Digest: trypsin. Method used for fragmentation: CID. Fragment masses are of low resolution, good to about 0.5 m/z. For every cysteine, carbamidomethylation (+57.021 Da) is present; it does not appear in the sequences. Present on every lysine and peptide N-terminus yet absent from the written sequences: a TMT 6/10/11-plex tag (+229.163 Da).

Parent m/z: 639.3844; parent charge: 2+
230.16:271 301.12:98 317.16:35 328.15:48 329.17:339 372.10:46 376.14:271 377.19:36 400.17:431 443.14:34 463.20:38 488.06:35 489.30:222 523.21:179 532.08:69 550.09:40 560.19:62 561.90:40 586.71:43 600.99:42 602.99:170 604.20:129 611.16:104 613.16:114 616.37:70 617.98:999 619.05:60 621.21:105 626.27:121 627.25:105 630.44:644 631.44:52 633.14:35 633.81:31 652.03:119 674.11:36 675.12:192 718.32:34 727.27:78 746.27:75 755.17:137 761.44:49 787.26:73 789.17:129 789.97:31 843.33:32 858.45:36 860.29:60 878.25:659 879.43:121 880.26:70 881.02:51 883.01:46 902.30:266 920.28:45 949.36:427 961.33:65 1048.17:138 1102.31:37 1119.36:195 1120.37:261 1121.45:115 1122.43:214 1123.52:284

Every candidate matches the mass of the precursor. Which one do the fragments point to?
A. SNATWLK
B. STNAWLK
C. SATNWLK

Option: B; peptide: STNAWLK. Per candidate, the matched b and y ions number 8 for A, 11 for B and 8 for C.

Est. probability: 0.99
Identified fragments: b1 at 317.16 | y1 at 376.14 | y1 M+1 at 377.19 | b2-H2O at 400.17 | y2 at 489.30 | b3 at 532.08 | b4 at 602.99 | prec-H2O++ at 630.44 | y3 at 675.12 | y4 at 746.27 | b5 at 789.17 | y5-NH3 at 843.33 | y5 at 860.29 | b6 at 902.30 | y6 at 961.33